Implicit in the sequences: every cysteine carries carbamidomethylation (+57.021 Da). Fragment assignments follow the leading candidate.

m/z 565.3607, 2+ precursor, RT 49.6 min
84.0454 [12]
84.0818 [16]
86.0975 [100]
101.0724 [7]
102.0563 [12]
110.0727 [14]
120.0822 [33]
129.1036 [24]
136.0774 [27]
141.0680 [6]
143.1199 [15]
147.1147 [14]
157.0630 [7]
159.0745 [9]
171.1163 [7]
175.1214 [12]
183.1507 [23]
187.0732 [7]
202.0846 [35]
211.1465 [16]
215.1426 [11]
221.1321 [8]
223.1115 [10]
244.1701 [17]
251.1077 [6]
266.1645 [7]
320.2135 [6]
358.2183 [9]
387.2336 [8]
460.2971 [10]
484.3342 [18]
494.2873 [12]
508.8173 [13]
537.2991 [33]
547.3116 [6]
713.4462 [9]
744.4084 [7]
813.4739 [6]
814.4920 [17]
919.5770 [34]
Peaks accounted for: none made
Proposed peptide: unassigned

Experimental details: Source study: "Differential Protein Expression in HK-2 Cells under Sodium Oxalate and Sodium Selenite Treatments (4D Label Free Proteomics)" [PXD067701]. Sampled organism(s): Homo sapiens. Sample conditions: strain: HK-2; material: cells; treatment: sodium oxalate. The proteins were cleaved with trypsin. Acquisition details: instrument Q Exactive, fragmentation HCD.